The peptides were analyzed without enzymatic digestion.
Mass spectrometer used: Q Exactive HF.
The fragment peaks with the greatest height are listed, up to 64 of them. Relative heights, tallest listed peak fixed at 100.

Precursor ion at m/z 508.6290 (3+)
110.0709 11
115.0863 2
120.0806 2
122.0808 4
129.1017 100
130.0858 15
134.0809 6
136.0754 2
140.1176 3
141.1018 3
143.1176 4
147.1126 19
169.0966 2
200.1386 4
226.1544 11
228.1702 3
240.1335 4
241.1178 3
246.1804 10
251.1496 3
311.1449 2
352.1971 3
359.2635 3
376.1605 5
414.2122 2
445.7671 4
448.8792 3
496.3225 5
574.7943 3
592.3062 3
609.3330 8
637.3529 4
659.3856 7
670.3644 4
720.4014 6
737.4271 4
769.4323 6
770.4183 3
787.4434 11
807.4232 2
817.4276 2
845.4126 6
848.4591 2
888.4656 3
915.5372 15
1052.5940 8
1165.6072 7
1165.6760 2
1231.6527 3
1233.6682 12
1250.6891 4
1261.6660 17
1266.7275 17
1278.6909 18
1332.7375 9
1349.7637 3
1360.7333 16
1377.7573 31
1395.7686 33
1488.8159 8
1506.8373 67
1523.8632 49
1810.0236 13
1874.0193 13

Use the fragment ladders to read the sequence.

The precursor is at m/z 508.6290, its charge is 3+, and its neutral mass is 1522.865 Da.

y fragments, read from the C-terminus, starting with one water and one proton (19.018):
y1 147.1126: +128.0948 = K
y2 246.1804: +99.0678 = V
y3 359.2635: +113.0831 = L/I
y4 496.3225: +137.0590 = H
y5 659.3856: +163.0631 = Y
y6 787.4434: +128.0578 = Q
y7 915.5372: +128.0938 = K
y8 1052.5940: +137.0568 = H
y9 1165.6760: +113.0820 = L/I
y10 1266.7275: +101.0515 = T
y11 1395.7686: +129.0411 = E
The last y ion falls 128.10 short of MH+, which corresponds to K

b ions, from the N-terminus, starting at a proton (1.007):
b ion 609.3330: +608.3257 = an open gap
b ion 737.4271: +128.0941 = K
b ion 1165.6072: +428.1801 = an open gap
b ion 1278.6909: +113.0837 = L/I
b ion 1377.7573: +99.0664 = V
Delta mass, final b ion to full peptide (MH+ minus water): 128.10 = K

The peptide that matches is KETLHKQYHLVK, with a calculated mass of 1522.862 Da. These steps cannot tell L from I.

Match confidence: almost certain, 99%
Explained peaks: 129.1017 -> y1-H2O; 1523.8632 -> precursor; 1395.7686 -> y11; 1377.7573 -> b11; 147.1126 -> y1; 1278.6909 -> b10; 1266.7275 -> y10; 1261.6660 -> b10-NH3; 1360.7333 -> b11-NH3; 130.0858 -> y1-NH3; 915.5372 -> y7; 110.0709 -> Imm-H; 787.4434 -> y6; 246.1804 -> y2; 609.3330 -> b5; 1052.5940 -> y8; 659.3856 -> y5; 1165.6072 -> b9; 720.4014 -> b6-NH3; 496.3225 -> y4; 240.1335 -> b2-H2O; 1250.6891 -> a10; 737.4271 -> b6; 1349.7637 -> a11; 574.7943 -> b9-NH3^2+; 359.2635 -> y3; 228.1702 -> y2-H2O; 592.3062 -> b5-NH3; 352.1971 -> int(TLH); 251.1496 -> int(LH); 770.4183 -> y6-NH3; 241.1178 -> b2-NH3; 1165.6760 -> y9; 136.0754 -> Imm-Y; 848.4591 -> b7-NH3; 414.2122 -> int(YHL)